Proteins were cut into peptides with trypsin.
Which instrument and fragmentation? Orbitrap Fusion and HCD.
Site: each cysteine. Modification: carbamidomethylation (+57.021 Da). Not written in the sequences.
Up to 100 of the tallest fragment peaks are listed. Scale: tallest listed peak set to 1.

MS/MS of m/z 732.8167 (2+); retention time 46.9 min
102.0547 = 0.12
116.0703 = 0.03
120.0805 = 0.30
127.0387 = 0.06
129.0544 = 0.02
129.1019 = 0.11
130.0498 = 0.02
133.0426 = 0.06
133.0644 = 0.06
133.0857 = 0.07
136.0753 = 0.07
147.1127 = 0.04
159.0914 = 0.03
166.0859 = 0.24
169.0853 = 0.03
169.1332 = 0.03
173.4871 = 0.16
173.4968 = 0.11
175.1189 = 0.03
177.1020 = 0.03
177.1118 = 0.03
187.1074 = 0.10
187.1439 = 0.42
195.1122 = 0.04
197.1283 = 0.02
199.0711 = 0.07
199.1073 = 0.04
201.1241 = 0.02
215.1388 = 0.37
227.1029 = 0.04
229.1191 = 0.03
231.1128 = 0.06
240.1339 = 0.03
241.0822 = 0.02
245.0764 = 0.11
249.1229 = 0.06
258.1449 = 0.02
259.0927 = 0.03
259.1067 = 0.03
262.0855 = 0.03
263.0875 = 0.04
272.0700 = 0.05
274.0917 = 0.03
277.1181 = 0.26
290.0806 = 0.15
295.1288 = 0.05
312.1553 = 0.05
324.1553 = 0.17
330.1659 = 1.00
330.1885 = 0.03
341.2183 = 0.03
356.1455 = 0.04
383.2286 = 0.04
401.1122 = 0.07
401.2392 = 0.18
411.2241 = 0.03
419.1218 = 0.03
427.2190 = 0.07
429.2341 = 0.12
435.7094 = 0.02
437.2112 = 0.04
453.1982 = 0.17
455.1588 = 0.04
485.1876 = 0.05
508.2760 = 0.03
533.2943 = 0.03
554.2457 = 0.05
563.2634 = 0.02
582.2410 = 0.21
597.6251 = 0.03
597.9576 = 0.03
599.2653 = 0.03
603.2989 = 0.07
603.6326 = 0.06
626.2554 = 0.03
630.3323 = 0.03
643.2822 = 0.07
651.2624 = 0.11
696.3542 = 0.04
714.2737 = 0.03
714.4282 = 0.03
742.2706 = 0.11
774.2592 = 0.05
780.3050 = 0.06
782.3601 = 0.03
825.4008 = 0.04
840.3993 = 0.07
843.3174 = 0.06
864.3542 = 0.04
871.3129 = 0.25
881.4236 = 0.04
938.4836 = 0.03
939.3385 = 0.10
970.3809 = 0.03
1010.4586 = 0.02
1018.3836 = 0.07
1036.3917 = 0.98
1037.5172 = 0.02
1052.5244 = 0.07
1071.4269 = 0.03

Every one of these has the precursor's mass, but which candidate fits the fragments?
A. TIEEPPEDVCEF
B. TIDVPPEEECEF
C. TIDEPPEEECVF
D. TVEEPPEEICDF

Candidate B: TIDVPPEEECEF. The number of matched b and y ions is 5 for A, 10 for B, 4 for C and 4 for D.

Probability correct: 99%
Fragment annotation: 330.1659 b3, 1036.3917 y8, 187.1439 a2, 215.1388 b2, 120.0805 imm F, 277.1181 y2-H2O, 166.0859 y1, 582.2410 int(PPEEE), 401.2392 a4, 324.1553 int(PPE), 453.1982 int(PPEE), 290.0806 int(EC), 429.2341 b4, 102.0547 imm E, 742.2706 int(PPEEEC), 939.3385 y7, 1018.3836 y8-H2O, 401.1122 int(EEC-H2O), 133.0426 imm C(cam), 272.0700 int(EC-H2O), 485.1876 int(PEEE), 774.2592 int(PEEECE), 312.1553 b3-H2O, 295.1288 y2, 455.1588 y3, 227.1029 int(PE), 356.1455 int(PEE), 199.1073 int(PE-CO), 881.4236 b8, 195.1122 int(PP), 262.0855 int(EC-CO), 229.1191 int(ID), 508.2760 b5-H2O, 411.2241 b4-H2O, 259.0927 int(EE), 419.1218 int(EEC), 197.1283 b2-H2O, 201.1241 int(ID-CO), 241.0822 int(EE-H2O), 1010.4586 b9